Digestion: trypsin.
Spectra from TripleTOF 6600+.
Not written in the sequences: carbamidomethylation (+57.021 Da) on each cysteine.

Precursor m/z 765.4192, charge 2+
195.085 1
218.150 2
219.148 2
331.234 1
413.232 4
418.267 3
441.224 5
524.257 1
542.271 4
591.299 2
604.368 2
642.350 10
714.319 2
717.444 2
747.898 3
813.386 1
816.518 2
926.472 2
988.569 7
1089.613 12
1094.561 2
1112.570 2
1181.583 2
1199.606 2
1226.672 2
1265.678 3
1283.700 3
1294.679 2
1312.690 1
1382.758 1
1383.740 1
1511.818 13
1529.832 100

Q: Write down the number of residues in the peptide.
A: Length: 15 residues.

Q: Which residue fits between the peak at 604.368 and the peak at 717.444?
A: The distance between the peaks is 113.076, which fits the residue mass of leucine or isoleucine (L/I), 113.084.

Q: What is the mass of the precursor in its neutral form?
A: M = (m/z − 1.00728) × 2 = 1528.824 Da.

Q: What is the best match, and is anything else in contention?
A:
* FVGHTGDVLSVSIAK, 0.99

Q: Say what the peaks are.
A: 218.150 is y2 | 331.234 is y3 | 418.267 is y4 | 604.368 is y6 | 717.444 is y7 | 816.518 is y8 | 988.569 is y10 | 1089.613 is y11 | 1226.672 is y12 | 1283.700 is y13 | 642.350 is y13++ | 1382.758 is y14 | 441.224 is b4 | 542.271 is b5 | 714.319 is b7 | 813.386 is b8 | 926.472 is b9 | 1112.570 is b11 | 1199.606 is b12 | 1312.690 is b13 | 1383.740 is b14 | 1265.678 is y13-H2O | 524.257 is b5-H2O | 1094.561 is b11-H2O | 1181.583 is b12-H2O | 591.299 is b12-H2O++ | 1294.679 is b13-H2O | 219.148 is a2 | 413.232 is a4 | 1529.832 is prec

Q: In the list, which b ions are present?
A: b4, b5, b7, b8, b9, b11, b12, b13 and b14.

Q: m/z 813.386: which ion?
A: Identity of m/z 813.386: b8 - the first 8 residues (FVGHTGDV), charge 1+.

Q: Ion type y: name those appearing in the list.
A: y2, y3, y4, y6, y7, y8, y10, y11, y12, y13 and y14.

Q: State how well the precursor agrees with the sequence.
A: By calculation the m/z is 765.4197, which means an error of -0.7 ppm.